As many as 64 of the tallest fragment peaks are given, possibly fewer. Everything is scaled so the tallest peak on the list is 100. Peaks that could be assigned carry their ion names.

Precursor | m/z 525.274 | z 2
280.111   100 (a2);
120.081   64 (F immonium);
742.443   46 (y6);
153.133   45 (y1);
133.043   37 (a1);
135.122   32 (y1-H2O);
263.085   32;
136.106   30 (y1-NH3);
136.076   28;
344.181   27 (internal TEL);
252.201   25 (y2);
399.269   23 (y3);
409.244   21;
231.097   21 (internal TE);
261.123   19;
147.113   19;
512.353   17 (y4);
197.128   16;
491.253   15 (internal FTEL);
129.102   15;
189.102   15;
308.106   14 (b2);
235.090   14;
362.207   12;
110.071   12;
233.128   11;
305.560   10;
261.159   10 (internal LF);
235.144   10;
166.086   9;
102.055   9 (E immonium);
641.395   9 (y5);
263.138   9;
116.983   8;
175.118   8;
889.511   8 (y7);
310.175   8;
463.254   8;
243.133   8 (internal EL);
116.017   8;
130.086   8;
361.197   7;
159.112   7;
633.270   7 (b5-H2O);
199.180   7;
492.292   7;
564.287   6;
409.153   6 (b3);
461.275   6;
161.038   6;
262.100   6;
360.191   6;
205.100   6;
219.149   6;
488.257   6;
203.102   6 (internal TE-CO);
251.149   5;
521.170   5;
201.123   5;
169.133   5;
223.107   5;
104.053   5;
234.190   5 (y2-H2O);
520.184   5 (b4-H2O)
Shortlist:
#1 C[Carbamidomethyl]FTELFVK[Label:13C(6)] - confident, 99%
Modifications: carbamidomethylation on C1 and a heavy SILAC label on K8
Molecular formula: C43[13C]6H74N10O13S
Share of listed intensity explained: 58%
Cleavages seen: 7 of 7
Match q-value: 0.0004
Protein's organism: Mus musculus

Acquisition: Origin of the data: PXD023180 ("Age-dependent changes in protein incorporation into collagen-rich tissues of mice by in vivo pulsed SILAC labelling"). Sample: Mus musculus. Sample details: treatment: pulsed SILAC heavy lysine diet. Proteins were proteolysed with trypsin. The fragments were produced by HCD.